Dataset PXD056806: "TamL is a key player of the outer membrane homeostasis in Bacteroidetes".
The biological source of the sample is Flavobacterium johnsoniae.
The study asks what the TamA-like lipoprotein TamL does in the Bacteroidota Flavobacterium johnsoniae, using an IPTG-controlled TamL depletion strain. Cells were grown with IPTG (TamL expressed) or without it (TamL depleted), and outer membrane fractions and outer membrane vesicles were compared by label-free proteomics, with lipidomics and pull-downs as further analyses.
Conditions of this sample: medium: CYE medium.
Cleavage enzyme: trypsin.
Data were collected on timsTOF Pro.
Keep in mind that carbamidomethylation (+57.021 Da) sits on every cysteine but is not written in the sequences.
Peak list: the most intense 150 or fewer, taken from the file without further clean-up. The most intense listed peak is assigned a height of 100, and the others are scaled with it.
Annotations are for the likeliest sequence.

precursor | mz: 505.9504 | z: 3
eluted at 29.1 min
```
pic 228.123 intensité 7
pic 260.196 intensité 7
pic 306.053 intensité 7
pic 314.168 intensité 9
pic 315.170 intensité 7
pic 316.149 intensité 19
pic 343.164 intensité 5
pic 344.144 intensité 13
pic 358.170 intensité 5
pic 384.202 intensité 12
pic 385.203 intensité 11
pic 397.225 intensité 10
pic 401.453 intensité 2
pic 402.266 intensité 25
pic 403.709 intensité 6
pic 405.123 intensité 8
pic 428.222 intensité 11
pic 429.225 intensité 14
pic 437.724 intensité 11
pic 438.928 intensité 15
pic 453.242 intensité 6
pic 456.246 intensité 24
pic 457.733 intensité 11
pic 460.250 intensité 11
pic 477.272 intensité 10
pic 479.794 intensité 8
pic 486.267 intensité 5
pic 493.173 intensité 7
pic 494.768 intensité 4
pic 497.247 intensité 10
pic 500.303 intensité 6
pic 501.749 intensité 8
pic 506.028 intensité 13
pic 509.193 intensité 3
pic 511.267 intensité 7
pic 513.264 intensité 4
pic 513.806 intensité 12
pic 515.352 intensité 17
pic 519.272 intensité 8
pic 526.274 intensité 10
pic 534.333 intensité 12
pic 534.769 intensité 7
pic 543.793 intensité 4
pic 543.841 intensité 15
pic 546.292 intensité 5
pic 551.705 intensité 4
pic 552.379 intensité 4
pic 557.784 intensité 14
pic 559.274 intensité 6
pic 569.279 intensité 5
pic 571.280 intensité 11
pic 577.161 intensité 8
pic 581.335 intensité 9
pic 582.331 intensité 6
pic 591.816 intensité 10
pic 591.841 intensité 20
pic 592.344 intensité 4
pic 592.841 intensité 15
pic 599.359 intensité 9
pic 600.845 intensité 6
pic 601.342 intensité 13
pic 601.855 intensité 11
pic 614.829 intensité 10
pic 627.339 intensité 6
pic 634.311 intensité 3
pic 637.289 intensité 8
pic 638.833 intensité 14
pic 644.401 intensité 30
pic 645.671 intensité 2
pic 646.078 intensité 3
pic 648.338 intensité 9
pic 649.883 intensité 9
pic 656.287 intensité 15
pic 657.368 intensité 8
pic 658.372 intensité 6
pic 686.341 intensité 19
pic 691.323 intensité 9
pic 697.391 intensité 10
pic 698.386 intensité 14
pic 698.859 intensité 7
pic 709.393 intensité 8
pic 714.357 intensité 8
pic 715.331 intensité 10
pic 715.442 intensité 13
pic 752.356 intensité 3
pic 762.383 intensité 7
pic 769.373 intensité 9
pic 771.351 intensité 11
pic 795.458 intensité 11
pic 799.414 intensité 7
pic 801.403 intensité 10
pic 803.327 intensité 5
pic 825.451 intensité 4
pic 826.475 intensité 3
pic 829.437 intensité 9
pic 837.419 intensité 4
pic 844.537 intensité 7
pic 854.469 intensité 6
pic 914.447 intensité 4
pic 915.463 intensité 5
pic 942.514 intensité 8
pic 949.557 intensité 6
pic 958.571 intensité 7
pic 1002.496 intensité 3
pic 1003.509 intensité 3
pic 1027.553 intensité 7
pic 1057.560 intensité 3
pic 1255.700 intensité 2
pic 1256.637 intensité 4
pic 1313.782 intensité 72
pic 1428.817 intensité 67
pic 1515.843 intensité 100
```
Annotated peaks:
| m/z | ion |
|---|---|
| 260.196 | y2+ +LK |
| 402.266 | y4+ +AA |
| 515.352 | y5+ +I |
| 644.401 | y6+ +E |
| 715.442 | y7+ +A |
| 600.845 | y11++ |
| 1313.782 | y12+ +L |
| 1428.817 | y13+ +D |
| 316.149 | b3+ +SDL |
| 559.274 | b5+ +DK |
| 801.403 | b7+ +NK |
| 557.784 | b10++ +AEI |
| 1256.637 | b12+ +AA |
| 534.333 | y10-H2O++ |
| 591.841 | y11-H2O++ |
| 656.287 | b6-NH3+ |
| 428.222 | b8-NH3++ |
| 314.168 | internal AEI |
| 344.144 | internal DLD |
| 358.170 | internal DKN |
| 385.203 | internal AEIA |
| 486.267 | internal DKNK |
| 592.344 | y11-H2O++ isotope |
Peptide: SDLDKNKAEIAALK
Match probability: 0.99
Formula: C65H114N18O23
Theoretical neutral mass: 1514.8304 Da
Error: -0.7 ppm
Share of listed intensity explained: 33%
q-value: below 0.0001
Protein match: DUF4407 domain-containing protein (SAMN05444388_101575, A0A1M5GUU5)
Location: 147-160
Organism: Flavobacterium johnsoniae